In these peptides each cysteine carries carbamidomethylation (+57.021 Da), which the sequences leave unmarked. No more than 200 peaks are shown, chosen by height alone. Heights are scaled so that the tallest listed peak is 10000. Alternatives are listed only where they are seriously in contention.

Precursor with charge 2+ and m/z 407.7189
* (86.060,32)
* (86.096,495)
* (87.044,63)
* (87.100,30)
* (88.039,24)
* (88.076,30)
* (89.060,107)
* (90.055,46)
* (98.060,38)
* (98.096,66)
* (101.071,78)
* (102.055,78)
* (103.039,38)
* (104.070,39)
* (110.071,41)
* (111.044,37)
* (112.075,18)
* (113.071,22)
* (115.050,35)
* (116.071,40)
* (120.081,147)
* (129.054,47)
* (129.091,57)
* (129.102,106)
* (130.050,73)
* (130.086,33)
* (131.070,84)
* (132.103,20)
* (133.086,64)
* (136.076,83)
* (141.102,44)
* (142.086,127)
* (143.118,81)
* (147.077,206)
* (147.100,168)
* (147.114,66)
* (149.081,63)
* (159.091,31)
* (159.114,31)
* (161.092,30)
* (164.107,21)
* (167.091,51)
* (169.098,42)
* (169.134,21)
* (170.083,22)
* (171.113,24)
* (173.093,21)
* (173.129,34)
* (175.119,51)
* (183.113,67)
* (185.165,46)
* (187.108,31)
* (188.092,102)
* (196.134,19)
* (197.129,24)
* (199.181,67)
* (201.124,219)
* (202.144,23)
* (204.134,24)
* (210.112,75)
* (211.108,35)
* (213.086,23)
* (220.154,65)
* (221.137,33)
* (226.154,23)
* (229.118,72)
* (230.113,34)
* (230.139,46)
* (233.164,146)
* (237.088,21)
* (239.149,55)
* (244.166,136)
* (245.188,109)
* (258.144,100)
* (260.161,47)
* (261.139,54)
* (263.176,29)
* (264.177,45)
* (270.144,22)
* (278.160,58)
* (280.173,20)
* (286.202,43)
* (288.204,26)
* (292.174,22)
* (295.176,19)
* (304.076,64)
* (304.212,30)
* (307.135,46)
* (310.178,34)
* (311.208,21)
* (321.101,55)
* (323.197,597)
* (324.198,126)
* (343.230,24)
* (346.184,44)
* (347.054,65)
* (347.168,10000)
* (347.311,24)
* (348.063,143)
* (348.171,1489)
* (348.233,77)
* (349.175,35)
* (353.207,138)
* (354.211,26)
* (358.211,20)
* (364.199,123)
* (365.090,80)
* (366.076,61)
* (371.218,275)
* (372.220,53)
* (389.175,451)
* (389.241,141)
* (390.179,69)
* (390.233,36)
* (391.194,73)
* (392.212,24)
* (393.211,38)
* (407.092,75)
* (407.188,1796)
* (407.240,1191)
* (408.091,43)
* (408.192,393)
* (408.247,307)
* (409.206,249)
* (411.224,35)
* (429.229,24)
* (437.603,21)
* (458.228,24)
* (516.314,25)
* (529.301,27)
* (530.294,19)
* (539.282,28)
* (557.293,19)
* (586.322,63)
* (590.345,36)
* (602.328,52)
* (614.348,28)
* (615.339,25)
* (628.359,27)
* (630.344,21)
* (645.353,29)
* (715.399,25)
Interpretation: EVVTQPAA
ID confidence: toss-up, 60%
Neutral mass: 813.423 Da
Peak labels: 90.055 y1; 101.071 immonium Q; 102.055 a1; 161.092 y2; 201.124 a2; 211.108 b2-H2O; 229.118 b2; 258.144 y3; 310.178 b3-H2O; 411.224 b4-H2O; 429.229 b4; 529.301 a5; 539.282 b5-H2O; 557.293 b5; 586.322 y6

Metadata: Proteins were cut into peptides with trypsin. Instrument = Orbitrap Exploris 240; fragmentation = HCD.